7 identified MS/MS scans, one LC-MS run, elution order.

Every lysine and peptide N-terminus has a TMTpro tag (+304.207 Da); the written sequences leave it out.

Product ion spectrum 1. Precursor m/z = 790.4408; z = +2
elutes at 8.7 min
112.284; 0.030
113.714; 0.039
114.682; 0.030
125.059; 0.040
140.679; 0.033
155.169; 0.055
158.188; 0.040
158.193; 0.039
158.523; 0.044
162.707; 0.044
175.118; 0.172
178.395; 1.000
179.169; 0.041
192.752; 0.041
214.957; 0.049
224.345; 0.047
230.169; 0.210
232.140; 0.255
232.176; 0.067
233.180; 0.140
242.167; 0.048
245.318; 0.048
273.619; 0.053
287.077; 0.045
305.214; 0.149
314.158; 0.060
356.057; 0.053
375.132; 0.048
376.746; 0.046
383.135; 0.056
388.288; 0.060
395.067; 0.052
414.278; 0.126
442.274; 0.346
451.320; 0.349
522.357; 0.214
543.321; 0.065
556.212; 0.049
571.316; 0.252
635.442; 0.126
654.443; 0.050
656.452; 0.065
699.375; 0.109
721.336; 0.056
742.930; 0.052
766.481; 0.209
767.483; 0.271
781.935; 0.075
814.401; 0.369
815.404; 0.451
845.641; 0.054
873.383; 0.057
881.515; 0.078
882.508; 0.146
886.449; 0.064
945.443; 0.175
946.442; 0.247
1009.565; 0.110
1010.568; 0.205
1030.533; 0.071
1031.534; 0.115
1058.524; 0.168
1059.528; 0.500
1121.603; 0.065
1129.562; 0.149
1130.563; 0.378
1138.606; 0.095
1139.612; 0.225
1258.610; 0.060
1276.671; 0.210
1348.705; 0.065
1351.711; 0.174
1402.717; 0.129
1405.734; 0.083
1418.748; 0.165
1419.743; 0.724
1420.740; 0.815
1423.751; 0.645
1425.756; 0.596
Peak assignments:
- b4, 814.401
- y1, 451.320
- b1, 442.274
- b2, 571.316
- y2, 522.357
- y4, 766.481
- b5, 945.443
- b6, 1058.524
- cleaved tag, 305.214
- b7, 1129.562
- y3, 635.442
- a1, 414.278
- y6, 1009.565
- b3, 699.375
- y7, 1138.606
- y5, 881.515
- p-NH3++, 781.935
- a6, 1030.533
- a2, 543.321
- QDM internal, 375.132
Peptide: HEQDMLAK (prob. 99%)
Theoretical neutral mass: 1578.8685 Da | Share of listed intensity explained: 25% | Precursor neutral mass: 1578.867 Da | Residues whose order the peaks leave open: none

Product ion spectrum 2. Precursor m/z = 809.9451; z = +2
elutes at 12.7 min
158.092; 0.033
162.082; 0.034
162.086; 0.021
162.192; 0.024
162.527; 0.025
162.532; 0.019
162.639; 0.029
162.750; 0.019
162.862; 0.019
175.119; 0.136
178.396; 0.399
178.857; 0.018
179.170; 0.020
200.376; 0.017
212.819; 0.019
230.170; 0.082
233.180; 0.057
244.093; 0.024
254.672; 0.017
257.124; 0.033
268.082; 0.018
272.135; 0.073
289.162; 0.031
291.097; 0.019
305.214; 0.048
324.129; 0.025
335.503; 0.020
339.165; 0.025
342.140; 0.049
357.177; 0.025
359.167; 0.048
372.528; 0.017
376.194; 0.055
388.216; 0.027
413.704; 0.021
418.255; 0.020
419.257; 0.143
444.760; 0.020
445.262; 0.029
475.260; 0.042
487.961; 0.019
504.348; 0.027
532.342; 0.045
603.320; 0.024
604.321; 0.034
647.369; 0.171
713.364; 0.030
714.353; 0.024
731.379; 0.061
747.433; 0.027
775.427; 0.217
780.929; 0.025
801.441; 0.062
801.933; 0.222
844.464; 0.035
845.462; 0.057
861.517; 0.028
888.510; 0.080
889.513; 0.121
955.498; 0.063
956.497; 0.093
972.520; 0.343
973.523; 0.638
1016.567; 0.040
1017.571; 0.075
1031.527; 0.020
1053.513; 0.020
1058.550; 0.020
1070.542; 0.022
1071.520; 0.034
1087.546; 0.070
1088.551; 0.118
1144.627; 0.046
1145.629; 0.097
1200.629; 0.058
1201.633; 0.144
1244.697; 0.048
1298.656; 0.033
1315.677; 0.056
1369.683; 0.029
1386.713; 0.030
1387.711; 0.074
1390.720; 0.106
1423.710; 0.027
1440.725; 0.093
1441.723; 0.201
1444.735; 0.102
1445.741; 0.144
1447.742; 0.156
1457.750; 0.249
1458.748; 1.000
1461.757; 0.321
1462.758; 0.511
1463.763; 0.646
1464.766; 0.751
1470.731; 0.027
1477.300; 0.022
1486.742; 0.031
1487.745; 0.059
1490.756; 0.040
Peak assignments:
- y8, 972.520
- b4, 775.427
- b3, 647.369
- b1, 419.257
- y1, 175.119
- b5, 888.510
- y2-NH3, 272.135
- y9, 1087.546
- y8-NH3, 955.498
- y6, 731.379
- y10, 1200.629
- y3, 376.194
- y3-NH3, 359.167
- cleaved tag, 305.214
- b7, 1144.627
- b2, 532.342
- y4, 475.260
- b6, 1016.567
- y7, 844.464
- y1-NH3, 158.092
- y2, 289.162
- y6-H2O, 713.364
- a2, 504.348
- a4, 747.433
- LDQ internal, 357.177
- y6-NH3, 714.353
- y5, 603.320
Peptide: NLDQIQQVSNR (prob. 99%)
Theoretical neutral mass: 1617.8759 Da | Share of listed intensity explained: 20% | Precursor neutral mass: 1617.876 Da | Residues whose order the peaks leave open: none

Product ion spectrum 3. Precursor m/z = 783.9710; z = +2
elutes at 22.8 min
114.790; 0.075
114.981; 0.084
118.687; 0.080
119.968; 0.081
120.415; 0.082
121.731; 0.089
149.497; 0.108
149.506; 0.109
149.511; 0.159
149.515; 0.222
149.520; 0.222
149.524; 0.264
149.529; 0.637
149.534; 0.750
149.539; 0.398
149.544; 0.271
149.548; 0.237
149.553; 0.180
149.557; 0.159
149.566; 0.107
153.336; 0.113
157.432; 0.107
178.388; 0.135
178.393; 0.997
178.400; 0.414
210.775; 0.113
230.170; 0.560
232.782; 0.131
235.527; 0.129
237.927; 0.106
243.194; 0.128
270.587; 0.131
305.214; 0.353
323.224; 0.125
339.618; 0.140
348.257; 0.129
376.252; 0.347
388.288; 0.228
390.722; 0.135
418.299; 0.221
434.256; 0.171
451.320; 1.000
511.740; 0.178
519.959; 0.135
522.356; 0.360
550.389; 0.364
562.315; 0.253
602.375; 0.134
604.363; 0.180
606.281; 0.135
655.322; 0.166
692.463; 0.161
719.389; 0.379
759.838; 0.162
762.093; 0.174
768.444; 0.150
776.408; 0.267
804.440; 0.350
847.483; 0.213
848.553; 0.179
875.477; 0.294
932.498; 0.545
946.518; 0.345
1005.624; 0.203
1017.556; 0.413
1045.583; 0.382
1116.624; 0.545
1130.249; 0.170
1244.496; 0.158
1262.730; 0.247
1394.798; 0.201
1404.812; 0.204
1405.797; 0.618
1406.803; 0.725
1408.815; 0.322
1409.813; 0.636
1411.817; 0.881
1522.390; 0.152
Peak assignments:
- y1, 451.320
- b9, 1116.624
- b8, 1017.556
- b4, 719.389
- y2, 550.389
- cleaved tag, 305.214
- b1, 376.252
- b7, 946.518
- b6, 875.477
- b5, 776.408
- a6, 847.483
- b3, 604.363
- y6, 848.553
- y4, 692.463
- a1, 348.257
Peptide: AIDDGVAAVK (prob. 99%)
Theoretical neutral mass: 1565.9274 Da | Share of listed intensity explained: 24% | Precursor neutral mass: 1565.927 Da | Residues whose order the peaks leave open: I2-D3

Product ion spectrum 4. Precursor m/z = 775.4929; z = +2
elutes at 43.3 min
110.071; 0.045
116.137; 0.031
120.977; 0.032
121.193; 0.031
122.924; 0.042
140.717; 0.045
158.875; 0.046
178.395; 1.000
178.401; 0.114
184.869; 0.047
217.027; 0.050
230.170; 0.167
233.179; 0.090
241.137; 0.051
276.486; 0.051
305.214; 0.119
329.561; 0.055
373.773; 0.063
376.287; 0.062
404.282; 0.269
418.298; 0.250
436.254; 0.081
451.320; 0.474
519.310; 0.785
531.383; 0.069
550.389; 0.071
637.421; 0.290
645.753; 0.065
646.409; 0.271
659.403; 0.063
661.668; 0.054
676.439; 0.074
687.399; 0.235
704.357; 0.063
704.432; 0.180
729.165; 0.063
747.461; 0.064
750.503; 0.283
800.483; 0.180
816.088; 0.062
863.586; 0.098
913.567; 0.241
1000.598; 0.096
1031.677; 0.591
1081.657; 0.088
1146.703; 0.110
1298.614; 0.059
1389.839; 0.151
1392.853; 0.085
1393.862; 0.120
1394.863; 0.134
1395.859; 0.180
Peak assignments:
- b2, 519.310
- y7, 1031.677
- y1, 451.320
- y3, 637.421
- y4, 750.503
- b1, 404.282
- b6, 913.567
- b4, 687.399
- b5, 800.483
- cleaved tag, 305.214
- y8, 1146.703
- y5, 863.586
- b7, 1000.598
- b8-H2O, 1081.657
- y2, 550.389
- a4, 659.403
- a1, 376.287
Peptide: VDPAILSVK (prob. 99%)
Theoretical neutral mass: 1548.9736 Da | Share of listed intensity explained: 50% | Precursor neutral mass: 1548.971 Da | Residues whose order the peaks leave open: P3-A4

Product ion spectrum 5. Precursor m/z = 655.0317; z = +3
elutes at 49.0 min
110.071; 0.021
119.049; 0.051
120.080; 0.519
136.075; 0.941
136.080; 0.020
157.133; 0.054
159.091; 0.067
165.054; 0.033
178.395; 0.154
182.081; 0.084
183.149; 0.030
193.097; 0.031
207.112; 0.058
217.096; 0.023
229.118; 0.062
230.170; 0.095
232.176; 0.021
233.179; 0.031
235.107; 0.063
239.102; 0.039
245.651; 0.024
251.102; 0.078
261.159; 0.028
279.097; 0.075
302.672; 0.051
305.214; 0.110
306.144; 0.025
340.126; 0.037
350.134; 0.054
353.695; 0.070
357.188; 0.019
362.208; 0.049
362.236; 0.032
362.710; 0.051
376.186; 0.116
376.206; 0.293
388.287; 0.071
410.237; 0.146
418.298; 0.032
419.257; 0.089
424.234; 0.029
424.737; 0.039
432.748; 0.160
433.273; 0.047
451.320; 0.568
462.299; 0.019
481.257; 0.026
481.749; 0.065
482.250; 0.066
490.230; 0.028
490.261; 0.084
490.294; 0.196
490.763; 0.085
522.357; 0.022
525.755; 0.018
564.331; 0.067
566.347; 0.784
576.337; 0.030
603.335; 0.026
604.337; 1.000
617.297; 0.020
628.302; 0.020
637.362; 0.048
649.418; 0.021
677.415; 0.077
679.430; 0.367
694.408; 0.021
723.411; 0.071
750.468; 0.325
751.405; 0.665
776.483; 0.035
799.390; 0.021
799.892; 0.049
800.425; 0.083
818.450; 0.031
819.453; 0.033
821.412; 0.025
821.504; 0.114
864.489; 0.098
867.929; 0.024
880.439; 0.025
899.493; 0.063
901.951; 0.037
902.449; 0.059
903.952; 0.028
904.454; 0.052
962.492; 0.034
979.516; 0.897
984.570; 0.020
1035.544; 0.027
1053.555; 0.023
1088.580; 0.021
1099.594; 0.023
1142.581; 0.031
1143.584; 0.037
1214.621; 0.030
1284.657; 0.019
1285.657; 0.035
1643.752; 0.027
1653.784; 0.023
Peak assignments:
- b4, 604.337
- imm. Y, 136.075
- b7, 979.516
- y2, 566.347
- b5, 751.405
- y1, 451.320
- imm. F, 120.080
- y3, 679.430
- y4, 750.468
- b3, 490.294
- FLD internal, 376.186
- y5, 821.504
- cleaved tag, 305.214
- b6, 864.489
- b2, 419.257
- DY-CO internal, 251.102
- DY internal, 279.097
- a5, 723.411
- YA internal, 235.107
- LD internal, 229.118
- YA-CO internal, 207.112
- DYA internal, 350.134
- b8 M+1, 1143.584
- b7-NH3, 962.492
- b1, 362.236
- b8, 1142.581
- NFLD internal, 490.230
- FL internal, 261.159
- YAA internal, 306.144
- y7, 1099.594
- y6, 984.570
- b10, 1284.657
- a3, 462.299
Peptide: GGANFLDYAAIDK (prob. 99%)
Theoretical neutral mass: 1962.0708 Da | Share of listed intensity explained: 69% | Precursor neutral mass: 1962.073 Da | Residues whose order the peaks leave open: none

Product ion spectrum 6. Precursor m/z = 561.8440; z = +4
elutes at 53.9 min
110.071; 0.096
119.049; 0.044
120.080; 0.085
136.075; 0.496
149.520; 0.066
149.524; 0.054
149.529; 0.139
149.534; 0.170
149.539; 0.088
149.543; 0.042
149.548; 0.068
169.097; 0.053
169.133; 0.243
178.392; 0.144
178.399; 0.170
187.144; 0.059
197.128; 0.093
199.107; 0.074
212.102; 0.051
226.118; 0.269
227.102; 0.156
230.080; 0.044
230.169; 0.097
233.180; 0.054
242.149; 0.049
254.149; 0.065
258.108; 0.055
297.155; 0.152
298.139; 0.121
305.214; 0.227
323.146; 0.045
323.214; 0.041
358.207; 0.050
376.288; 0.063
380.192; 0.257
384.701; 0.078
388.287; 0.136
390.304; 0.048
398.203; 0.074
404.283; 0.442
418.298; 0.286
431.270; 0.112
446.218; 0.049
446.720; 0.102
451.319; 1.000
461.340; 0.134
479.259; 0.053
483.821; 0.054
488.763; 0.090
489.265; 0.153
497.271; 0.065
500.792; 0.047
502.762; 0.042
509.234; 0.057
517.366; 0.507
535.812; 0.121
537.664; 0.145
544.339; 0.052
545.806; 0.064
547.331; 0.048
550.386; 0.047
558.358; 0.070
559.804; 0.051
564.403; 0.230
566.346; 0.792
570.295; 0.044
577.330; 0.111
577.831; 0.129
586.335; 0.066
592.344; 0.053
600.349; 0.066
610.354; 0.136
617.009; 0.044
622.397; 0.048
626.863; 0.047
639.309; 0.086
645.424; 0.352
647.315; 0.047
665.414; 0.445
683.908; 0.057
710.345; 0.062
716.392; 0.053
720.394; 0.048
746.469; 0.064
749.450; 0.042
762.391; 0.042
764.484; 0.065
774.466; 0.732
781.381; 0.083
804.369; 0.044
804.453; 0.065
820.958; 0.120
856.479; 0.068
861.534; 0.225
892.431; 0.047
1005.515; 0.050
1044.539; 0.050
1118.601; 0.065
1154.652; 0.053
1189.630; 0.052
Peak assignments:
- y1, 451.319
- y2, 566.346
- b4, 774.466
- b2, 517.366
- y3, 665.414
- b1, 404.283
- b3, 645.424
- cleaved tag, 305.214
- y5, 861.534
- PQA internal, 297.155
- PQATVL internal, 610.354
- y5++, 431.270
- PQAT internal, 398.203
- PQATV internal, 497.271
- y4, 764.484
- y4-H2O, 746.469
- a1, 376.288
Peptide: VIQEPQATVLPVVDK (prob. 99%)
Theoretical neutral mass: 2243.3386 Da | Share of listed intensity explained: 42% | Precursor neutral mass: 2243.347 Da | Residues whose order the peaks leave open: P5-L10

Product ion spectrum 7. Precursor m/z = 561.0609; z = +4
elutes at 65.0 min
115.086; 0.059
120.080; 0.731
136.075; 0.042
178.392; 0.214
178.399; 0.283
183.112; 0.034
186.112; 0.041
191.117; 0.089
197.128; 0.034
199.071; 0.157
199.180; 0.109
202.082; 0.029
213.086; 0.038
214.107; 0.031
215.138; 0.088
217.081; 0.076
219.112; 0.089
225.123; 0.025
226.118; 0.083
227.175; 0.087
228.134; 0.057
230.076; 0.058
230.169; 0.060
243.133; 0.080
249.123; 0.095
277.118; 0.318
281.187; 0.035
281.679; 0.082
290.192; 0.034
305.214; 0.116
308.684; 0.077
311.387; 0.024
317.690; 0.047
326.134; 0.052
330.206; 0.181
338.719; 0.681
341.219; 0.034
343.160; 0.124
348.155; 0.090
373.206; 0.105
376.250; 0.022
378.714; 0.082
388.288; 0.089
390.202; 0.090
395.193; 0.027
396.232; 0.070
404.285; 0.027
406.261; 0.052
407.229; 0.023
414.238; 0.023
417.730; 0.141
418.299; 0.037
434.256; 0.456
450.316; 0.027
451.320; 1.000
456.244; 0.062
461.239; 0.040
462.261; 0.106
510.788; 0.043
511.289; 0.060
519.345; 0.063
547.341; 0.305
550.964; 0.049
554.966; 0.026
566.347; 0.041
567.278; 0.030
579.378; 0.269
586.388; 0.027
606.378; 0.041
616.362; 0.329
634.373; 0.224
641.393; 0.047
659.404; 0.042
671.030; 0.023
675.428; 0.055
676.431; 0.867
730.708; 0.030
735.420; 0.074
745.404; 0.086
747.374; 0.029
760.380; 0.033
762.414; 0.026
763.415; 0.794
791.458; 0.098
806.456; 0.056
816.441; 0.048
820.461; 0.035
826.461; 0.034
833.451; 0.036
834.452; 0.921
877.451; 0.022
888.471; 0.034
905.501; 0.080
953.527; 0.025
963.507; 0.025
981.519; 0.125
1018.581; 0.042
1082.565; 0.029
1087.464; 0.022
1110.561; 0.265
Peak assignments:
- y1, 451.320
- b5, 834.452
- y3, 676.431
- b4, 763.415
- imm. F, 120.080
- y3++, 338.719
- b1, 434.256
- b3-H2O, 616.362
- FE internal, 277.118
- b2, 547.341
- y2, 579.378
- b7, 1110.561
- b3, 634.373
- y3-NH3++, 330.206
- SE-H2O internal, 199.071
- b6, 981.519
- LND internal, 343.160
- cleaved tag, 305.214
- IL-CO internal, 199.180
- y4, 791.458
- FE-CO internal, 249.123
- FEI internal, 390.202
- EAF internal, 348.155
- AF-CO internal, 191.117
- AF internal, 219.112
- EI-CO internal, 215.138
- IL internal, 227.175
- b4-H2O, 745.404
- PQ internal, 226.118
- y2-NH3++, 281.679
- EI internal, 243.133
- y5, 905.501
- SE internal, 217.081
- a4, 735.420
- y4++, 396.232
- a2, 519.345
- ILND internal, 456.244
- ND internal, 230.076
- LN internal, 228.134
- a5, 806.456
- a1, 406.261
- b5-H2O, 816.441
- y6, 1018.581
- y3-NH3, 659.404
- a3, 606.378
- AFEI internal, 461.239
- DP internal, 213.086
- y2++, 290.192
- ILN internal, 341.219
- y5-NH3, 888.471
- a7, 1082.565
- ND-CO internal, 202.082
- EI-H2O internal, 225.123
- b6-H2O, 963.507
- a6, 953.527
Peptide: EISEAFEILNDPQK (prob. 99%)
Theoretical neutral mass: 2240.2186 Da | Share of listed intensity explained: 81% | Precursor neutral mass: 2240.214 Da | Residues whose order the peaks leave open: none

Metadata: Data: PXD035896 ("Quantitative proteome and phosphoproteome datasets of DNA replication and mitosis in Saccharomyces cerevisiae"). The sample was sourced from Saccharomyces cerevisiae. The study profiles proteome and phosphoproteome changes during S-phase progression and mitotic arrest in budding yeast. Triplicate cultures were synchronized in G1 with alpha factor and released into fresh medium (harvested at 30 and 40 min, early and late S-phase) or into nocodazole (harvested at 90 min, mitotic arrest). Samples were multiplexed with TMT isobaric tags. Conditions of this sample: strain: W303; material: cells; genotype: wild type; medium: YEPD (yeast extract, peptone, glucose); method: TMT isobaric labelling. Proteolysis: trypsin. The spectra were recorded with HCD fragmentation.